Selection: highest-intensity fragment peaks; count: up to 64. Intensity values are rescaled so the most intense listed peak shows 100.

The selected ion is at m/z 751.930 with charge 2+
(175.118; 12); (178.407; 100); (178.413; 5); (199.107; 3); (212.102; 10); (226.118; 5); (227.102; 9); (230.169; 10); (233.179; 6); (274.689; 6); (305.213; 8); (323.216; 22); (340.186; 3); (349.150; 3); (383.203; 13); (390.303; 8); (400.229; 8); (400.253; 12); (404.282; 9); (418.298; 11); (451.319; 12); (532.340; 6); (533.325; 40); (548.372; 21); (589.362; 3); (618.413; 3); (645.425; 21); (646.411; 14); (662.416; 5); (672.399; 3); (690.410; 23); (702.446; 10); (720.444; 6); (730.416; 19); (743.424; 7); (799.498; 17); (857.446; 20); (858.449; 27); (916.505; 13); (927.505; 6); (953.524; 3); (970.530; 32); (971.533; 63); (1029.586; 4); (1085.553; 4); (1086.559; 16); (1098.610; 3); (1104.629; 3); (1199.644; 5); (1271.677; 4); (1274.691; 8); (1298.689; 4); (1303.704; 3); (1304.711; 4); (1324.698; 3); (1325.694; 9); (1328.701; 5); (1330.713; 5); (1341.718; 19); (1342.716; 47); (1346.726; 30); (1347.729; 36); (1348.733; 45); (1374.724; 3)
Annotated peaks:
y1 +R	175.118
y3 +PQ	400.229
y8	857.446
y9 +I	970.530
y10 +D	1085.553
b1 +(+304.21)-L	418.298
b2 +D	533.325
b3 +I	646.411
y3-NH3	383.203
a1	390.303
a3	618.413
intact tag	305.213
Assignment: (+304.21)-LDIPTGTTPQR
Chance of being right: 99%
Modified residues: a TMTpro tag on the N-terminus
Molecular formula: C59[13C]7H112N16[15N]2O21
Calculated monoisotopic mass: 1501.8425 Da
Cleavages seen: 5 of 10
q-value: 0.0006
Species: Homo sapiens
Precursor neutral mass: 1501.845 Da
Order not fixed by the main ion series: P4-T8, P9-Q10
Likely interfering peptide: (+304.21)-VQGTPELSQPNPGPPK(+304.21) (3+, m/z 752.09): y1 451.319, b2 532.340, y2 548.372, b3 589.362, y3 645.425, b4 690.410, y4 702.446, y5 799.498, b6 916.505, b7 1029.586

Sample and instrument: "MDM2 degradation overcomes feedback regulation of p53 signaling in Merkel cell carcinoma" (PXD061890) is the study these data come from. organism=Homo sapiens. The protease used was trypsin. Tandem mass spectra were obtained on Orbitrap Fusion Lumos by means of HCD fragmentation.